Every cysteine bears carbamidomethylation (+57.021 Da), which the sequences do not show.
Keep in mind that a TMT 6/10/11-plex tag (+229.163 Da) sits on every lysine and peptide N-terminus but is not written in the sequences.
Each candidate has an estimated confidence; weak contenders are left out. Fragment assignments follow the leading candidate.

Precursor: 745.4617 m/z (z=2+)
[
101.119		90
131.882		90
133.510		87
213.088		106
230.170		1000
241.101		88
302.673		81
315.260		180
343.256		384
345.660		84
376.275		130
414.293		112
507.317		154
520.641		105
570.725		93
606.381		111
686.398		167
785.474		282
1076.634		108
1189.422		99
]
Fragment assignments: 376.275 is y1 +K; 507.317 is y2 +M; 606.381 is y3 +V; 1076.634 is y8; 343.256 is b1 +L; 414.293 is b2 +A; 686.398 is b5 +TGN; 785.474 is b6 +V; 315.260 is a1; 230.170 is whole tag
Putative peptide: LATGNVVVMK 99%
Formula: C61[13C]8H122N14[15N]2O17S
Error: -1.0 ppm
Matched intensity: 74%
Bond coverage: 7 of 9
Protein: Aldehyde dehydrogenase, mitochondrial (ALDH2, P05091)
Position in protein: 200-209
Measured neutral mass: 1488.909 Da
Cleavage: one end was not made by the enzyme
Residues whose order the peaks leave open: T3-N5

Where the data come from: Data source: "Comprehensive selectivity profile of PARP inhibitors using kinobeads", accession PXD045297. Sampled organism(s): Homo sapiens. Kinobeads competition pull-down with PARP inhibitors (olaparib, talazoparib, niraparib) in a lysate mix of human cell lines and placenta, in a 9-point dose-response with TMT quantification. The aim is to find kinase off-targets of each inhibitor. Proteins were cut into peptides with trypsin.